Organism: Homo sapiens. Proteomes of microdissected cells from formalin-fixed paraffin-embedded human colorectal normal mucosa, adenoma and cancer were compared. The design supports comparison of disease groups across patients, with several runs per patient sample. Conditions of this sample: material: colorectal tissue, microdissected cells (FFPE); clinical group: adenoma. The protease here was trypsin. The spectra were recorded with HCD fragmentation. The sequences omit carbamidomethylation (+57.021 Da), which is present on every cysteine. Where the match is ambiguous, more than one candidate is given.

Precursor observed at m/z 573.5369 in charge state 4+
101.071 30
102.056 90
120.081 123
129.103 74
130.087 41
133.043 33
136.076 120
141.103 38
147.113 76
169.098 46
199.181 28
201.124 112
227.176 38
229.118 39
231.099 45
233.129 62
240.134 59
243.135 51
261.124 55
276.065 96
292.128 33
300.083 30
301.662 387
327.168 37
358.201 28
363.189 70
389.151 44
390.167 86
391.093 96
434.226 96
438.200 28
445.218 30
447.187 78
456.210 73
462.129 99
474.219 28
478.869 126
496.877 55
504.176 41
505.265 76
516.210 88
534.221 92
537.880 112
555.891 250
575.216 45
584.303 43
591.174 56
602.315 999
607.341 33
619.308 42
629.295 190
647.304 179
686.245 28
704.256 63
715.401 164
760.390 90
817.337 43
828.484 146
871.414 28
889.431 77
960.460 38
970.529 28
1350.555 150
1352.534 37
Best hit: PYEGSILEADCDILIPAASEK [99%]
Calculated mass: 2290.1039 Da; Matched intensity: 79%; Bonds covered: 16 of 20; Protein: Glutamate dehydrogenase 1, mitochondrial (GLUD1, P00367); Residues: 366-386; Protein's organism: Homo sapiens; Observed mass: 2290.118 Da; Residues the ladder does not order: P1-Y2, D10-D12, S19-E20
Matched peaks:
602.32	y6
301.66	y6++
629.30	b6-H2O
647.30	b6
715.40	y7
1350.56	b12
828.48	y8
136.08	Y immonium
201.12	int. SI
462.13	int. ADCD
391.09	int. DCD
434.23	y4
276.07	int. DC
534.22	b5
102.06	E immonium
760.39	b7
516.21	b5-H2O
390.17	b3
447.19	b4
889.43	b8
147.11	y1
505.27	y5
129.10	y1-H2O
456.21	int. PAASE
363.19	y3
233.13	a2
240.13	int. PAA
261.12	b2
243.14	int. LE
169.10	int. PA
389.15	int. CDI
584.30	y6-H2O
619.31	a6
504.18	int. DCDI
130.09	y1-NH3
229.12	int. DI
227.18	int. IL
960.46	b9
141.10	int. PA-CO
327.17	int. PAAS
133.04	C(cam) immonium
199.18	int. IL-CO
358.20	y7++
871.41	b8-H2O